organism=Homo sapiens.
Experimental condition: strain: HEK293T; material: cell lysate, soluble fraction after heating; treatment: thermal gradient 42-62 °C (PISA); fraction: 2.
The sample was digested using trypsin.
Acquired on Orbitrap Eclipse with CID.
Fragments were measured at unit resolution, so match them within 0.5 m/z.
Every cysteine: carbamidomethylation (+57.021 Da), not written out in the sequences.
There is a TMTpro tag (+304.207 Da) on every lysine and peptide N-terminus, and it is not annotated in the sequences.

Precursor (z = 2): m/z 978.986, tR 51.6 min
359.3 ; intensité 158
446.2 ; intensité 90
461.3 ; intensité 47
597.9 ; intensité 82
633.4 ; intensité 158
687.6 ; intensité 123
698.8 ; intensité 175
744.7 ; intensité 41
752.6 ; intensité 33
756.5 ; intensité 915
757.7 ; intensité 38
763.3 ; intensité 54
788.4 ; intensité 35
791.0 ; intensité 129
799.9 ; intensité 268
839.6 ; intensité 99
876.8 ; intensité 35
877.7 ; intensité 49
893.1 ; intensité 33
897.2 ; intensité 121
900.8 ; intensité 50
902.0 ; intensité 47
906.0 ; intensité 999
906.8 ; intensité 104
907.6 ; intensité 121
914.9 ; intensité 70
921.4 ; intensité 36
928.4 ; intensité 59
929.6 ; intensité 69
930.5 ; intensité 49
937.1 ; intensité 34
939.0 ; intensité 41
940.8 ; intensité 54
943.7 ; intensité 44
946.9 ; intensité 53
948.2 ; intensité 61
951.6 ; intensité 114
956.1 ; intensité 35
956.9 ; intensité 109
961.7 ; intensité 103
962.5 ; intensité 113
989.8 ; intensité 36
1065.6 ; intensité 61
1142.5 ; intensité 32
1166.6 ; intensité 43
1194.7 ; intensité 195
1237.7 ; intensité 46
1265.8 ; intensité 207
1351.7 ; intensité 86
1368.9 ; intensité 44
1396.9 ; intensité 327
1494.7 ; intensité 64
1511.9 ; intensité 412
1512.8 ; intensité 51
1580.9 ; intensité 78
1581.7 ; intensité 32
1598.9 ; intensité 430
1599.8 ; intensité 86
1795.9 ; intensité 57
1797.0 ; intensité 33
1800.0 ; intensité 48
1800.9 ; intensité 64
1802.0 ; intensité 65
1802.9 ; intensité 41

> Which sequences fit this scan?
  RIITYNEAMDSPDQ: almost certain, 99%

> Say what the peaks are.
y3 359.3, y4 446.2, b1 461.3, b7 2+ 597.9, b8 2+ 633.4, b3 687.6, b10 2+ 756.5, y7 763.3, b11-H2O 2+ 791.0, b11 2+ 799.9, b12-H2O 2+ 839.6, b13-H2O 2+ 897.2, b13 2+ 906.0, b5 951.6, b6 1065.6, b7 1194.7, a8 1237.7, b8 1265.8, a9 1368.9, b9 1396.9, b10 1511.9, b10 iso1 1512.8, b11-H2O 1580.9, b11-H2O iso1 1581.7, b11 1598.9, b11 iso1 1599.8

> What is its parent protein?
FMR1-interacting protein NUFIP2 (NUFIP2, Q7Z417), residues 682 to 695.

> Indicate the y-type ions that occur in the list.
y3, y4 and y7.